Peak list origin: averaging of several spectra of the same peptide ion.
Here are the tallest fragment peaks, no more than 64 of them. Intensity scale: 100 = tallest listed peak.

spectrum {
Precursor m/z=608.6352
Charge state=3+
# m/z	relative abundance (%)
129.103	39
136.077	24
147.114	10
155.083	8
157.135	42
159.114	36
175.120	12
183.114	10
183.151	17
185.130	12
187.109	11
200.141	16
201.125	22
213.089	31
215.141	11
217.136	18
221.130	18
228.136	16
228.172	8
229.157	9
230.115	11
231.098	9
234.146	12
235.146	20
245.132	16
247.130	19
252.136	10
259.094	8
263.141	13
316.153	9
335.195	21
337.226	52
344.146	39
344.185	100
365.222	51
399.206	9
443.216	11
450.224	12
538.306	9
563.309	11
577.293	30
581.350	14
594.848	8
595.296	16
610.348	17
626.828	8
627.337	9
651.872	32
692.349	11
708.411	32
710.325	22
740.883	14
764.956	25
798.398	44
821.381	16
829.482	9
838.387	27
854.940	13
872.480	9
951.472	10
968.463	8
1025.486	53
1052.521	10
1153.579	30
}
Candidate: AID[Carboxy]DLVKGFEELDTSK (0.99)
Modifications: carboxylation on D3
Calculated mass: 1822.8836 Da
Bond coverage: 12 of 15
Protein match: 2-dehydro-3-deoxyphosphooctonate aldolase (kdsA, P0A715)
Location: 269-284
Organism: Escherichia coli
Assignments: {"y9": 1025.486, "a2": 157.135, "y1-H2O": 129.103, "b3": 344.146, "y10²⁺": 577.293, "y10": 1153.579, "y3": 335.195, "y13²⁺": 740.883, "b2": 185.130, "y2": 234.146, "y4": 450.224, "y5": 563.309, "y6": 692.349, "y1": 147.114, "y11²⁺ isotope": 627.337, "a3": 316.153, "y8": 968.463, "y11²⁺": 626.828}

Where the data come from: The sample was obtained from Escherichia coli. Fragmentation was carried out by HCD.